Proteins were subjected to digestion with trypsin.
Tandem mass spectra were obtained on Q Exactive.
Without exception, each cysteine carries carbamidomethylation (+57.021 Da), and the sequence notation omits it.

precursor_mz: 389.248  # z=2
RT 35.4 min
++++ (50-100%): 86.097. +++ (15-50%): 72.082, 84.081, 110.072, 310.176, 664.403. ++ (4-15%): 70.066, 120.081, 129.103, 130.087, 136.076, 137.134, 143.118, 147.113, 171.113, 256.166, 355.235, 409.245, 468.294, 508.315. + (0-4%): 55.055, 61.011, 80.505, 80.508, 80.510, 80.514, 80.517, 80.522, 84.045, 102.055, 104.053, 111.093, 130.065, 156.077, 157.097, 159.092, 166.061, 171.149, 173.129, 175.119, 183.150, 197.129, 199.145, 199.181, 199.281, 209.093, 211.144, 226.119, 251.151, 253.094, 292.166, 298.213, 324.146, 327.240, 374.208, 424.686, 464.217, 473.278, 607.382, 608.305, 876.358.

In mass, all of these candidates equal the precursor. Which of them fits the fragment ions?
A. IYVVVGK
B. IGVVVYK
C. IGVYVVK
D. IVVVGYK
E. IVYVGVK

Candidate B: IGVVVYK. Matched b and y ions by option: 2 for A, 7 for B, 5 for C, 3 for D and 2 for E.

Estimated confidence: high, 99%
Assigned peaks:
y1 +K	147.113
y2 +Y	310.176
y3 +V	409.245
y4 +V	508.315
y5 +V	607.382
y6 +G	664.403
b2 +IG	171.113
y1-H2O	129.103
y1-NH3	130.087
y2-H2O	292.166
a2	143.118
internal-GV	157.097
internal-VV-CO	171.149
internal-VV	199.145
internal-GVV	256.166
internal-VVV	298.213
internal-GVVV	355.235
Imm-V	72.082
Imm-K-NH3	84.081
Imm-L/I	86.097
Imm-Y	136.076